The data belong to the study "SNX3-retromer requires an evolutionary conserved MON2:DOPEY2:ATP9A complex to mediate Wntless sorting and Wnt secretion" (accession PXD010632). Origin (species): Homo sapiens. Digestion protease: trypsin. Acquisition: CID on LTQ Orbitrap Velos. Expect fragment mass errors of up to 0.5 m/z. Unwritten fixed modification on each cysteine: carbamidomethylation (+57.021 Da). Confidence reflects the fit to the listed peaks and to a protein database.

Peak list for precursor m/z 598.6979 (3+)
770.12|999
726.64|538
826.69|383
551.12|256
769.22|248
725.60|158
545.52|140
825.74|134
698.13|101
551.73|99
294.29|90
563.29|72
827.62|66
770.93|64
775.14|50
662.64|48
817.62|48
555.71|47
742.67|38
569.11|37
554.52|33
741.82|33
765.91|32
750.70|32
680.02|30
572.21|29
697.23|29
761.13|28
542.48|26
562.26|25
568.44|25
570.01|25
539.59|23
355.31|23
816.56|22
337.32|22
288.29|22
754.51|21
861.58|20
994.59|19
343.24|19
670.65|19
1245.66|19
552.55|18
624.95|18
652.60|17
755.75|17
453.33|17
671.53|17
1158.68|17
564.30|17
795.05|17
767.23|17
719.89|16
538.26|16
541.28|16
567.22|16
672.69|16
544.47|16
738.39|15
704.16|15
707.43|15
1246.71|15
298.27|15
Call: AALSGANVLTLIEK[Label:2H(4)]DIR[Label:13C(6)]
P(correct): 99%
PTMs: a SILAC label on K14 and a heavy SILAC label on R17
Calculated monoisotopic mass: 1793.0656 Da
Explained intensity: 56%
Backbone bonds with an ion: 7 of 16
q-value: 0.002
From protein: Prolow-density lipoprotein receptor-related protein 1 (LRP1, Q07954)
Protein positions: 2361-2377
Precursor neutral mass: 1793.072 Da
Assignments:
  294.29 y2
  555.71 y9²⁺
  662.64 y11²⁺
  698.13 y12²⁺
  726.64 y13²⁺
  770.12 y14²⁺
  826.69 y15²⁺
  551.73 y15³⁺
  761.13 y14-H2O²⁺
  817.62 y15-H2O²⁺
  545.52 y15-H2O³⁺